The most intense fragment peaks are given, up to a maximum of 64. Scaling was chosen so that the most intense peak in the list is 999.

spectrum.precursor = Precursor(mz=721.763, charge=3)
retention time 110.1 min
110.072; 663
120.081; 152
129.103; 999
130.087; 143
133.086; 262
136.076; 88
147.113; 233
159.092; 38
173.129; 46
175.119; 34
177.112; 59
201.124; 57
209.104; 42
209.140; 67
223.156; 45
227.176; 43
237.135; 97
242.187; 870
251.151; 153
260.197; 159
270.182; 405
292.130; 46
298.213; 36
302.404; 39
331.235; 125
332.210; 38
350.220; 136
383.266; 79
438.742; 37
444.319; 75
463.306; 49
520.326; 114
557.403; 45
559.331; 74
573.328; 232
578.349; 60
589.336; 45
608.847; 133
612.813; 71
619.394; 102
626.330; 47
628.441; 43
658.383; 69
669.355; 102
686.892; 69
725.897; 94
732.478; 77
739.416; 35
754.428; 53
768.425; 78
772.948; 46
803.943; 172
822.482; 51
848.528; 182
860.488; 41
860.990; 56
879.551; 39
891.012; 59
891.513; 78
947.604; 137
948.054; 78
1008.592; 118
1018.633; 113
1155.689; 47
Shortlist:
#1 (cam)-VLLHVLFEHAVGYALLALK (0.60)
Measured neutral mass: 2162.267 Da
Fragment ions: y1 147.113, y2 260.197, y3 331.235, y4 444.319, y5 557.403, y6 628.441, y8 848.528, y9 947.604, y10 1018.633, y11 1155.689, y11 2+ 578.349, y14 2+ 772.948, y15 2+ 822.482, y16 2+ 891.012, b2 270.182, b3 383.266, b4 520.326, b5 619.394, b6 732.478, b7 879.551, b8 1008.592, b9 2+ 573.328, b10 2+ 608.847, b11 2+ 658.383, b12 2+ 686.892, b13 2+ 768.425, b14 2+ 803.943, b15 2+ 860.488, y1-NH3 130.087, a1 129.103, a2 242.187, HA internal 209.104, HV-CO internal 209.140, LH-CO internal 223.156, LL internal 227.176, HV internal 237.135, LH internal 251.151, GYA internal 292.130, ALL internal 298.213, LHV internal 350.220, LLHV internal 463.306, immonium H 110.072, immonium F 120.081, immonium Y 136.076, b15 2+ M+1 860.990, y16 2+ M+1 891.513

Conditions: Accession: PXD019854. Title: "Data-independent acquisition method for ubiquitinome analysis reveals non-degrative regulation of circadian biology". The biological source of the sample is Homo sapiens. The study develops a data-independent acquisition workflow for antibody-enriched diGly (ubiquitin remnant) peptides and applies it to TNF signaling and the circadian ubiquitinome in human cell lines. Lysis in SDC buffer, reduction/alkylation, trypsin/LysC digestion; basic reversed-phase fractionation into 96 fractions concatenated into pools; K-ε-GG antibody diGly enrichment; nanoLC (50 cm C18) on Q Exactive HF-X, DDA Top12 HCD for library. Recorded for this sample: strain: U2OS; material: cells; treatment: MG132 (proteasome inhibitor); dose: 10 µM; time: 4 h; medium: DMEM with 10% fetal bovine serum; extract: diGly (K-ε-GG) antibody enrichment; fraction: pool P1. The peptides result from digestion with trypsin. Method used for fragmentation: HCD.